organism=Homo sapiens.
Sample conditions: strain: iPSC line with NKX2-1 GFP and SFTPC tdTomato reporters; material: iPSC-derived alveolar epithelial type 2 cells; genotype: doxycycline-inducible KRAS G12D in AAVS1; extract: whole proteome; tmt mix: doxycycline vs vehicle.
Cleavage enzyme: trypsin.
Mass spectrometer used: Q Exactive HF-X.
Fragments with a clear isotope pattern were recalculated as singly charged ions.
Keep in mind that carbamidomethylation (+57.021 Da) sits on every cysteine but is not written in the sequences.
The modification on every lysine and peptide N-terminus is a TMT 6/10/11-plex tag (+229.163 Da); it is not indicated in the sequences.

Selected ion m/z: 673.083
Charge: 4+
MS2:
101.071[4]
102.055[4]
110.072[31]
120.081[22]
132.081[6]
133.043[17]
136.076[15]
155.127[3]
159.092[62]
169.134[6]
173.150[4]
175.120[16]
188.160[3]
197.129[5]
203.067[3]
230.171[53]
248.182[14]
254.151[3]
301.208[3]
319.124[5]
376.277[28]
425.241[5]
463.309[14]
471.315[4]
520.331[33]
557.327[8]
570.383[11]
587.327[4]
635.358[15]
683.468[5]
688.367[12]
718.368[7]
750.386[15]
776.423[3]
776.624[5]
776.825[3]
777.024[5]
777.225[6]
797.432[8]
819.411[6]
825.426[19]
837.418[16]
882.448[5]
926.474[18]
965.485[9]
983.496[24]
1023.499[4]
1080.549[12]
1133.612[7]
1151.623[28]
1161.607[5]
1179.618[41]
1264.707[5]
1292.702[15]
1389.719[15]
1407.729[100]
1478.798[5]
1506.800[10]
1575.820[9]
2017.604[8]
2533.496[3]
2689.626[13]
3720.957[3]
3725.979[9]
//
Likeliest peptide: AQQMHTGPVLDVCWSDDGSK
How sure: very strong, 99%
Chemical formula: C109[13C]8H183N29[15N]2O37S2 | Share of listed intensity explained: 76% | Bond coverage: 18 of 19 | From protein: mRNA export factor RAE1 (RAE1, P78406) | Protein positions: 81-100 | Taxon: Homo sapiens | Precursor neutral mass: 2688.303 Da | Residues whose order the peaks leave open: none
Fragment ions: 101.07 Q immonium, 110.07 H immonium, 133.04 C(cam) immonium, 159.09 W immonium, 169.13 int. PV-CO, 197.13 int. PV, 203.07 int. SD, 230.17 tag ion, 254.15 int. GPV, 301.21 b1+, 376.28 y1+, 425.24 int. PVLD, 463.31 y2+, 520.33 y3+, 557.33 b3+, 635.36 y4+, 688.37 b4+, 750.39 y5+, 797.43 a5+, 819.41 y6-H2O+, 825.43 b5+, 837.42 y6+, 926.47 b6+, 965.49 b7-H2O+, 983.50 b7+, 1023.50 y7+, 1080.55 b8+, 1151.62 a9+, 1161.61 b9-H2O+, 1179.62 b9+, 1264.71 a10+, 1292.70 b10+, 1389.72 b11-H2O+, 1407.73 b11+, 1478.80 a12+, 1506.80 b12+